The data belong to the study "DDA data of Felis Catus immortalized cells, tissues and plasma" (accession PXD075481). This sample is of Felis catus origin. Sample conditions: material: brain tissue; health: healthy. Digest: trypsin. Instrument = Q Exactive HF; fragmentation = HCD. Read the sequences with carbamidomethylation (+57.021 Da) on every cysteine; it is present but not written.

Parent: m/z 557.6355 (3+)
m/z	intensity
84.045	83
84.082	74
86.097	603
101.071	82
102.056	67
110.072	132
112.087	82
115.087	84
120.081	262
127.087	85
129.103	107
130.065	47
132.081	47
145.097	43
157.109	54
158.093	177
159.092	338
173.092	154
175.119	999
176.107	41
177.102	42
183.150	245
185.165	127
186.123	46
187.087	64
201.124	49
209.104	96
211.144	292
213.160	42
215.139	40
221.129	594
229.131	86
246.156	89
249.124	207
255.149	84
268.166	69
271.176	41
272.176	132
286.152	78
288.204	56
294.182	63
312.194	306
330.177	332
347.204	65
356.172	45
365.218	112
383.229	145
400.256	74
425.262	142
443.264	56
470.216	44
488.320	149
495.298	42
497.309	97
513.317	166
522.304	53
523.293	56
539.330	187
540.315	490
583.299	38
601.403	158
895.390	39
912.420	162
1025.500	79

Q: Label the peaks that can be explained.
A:
84.05	immonium E-H2O
86.10	immonium L/I
102.06	immonium E
110.07	immonium H
112.09	immonium R-NH3
120.08	immonium F
157.11	y1-H2O
158.09	y1-NH3
175.12	y1
209.10	b2
271.18	y2-NH3
288.20	y2
356.17	b3
470.22	b4
488.32	y4
583.30	b5
601.40	y5

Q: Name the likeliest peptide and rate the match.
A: AHFNLDESGVLSLIR
Posterior probability: 99%
Close rivals: none close

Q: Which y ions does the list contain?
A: y1, y2, y4 and y5.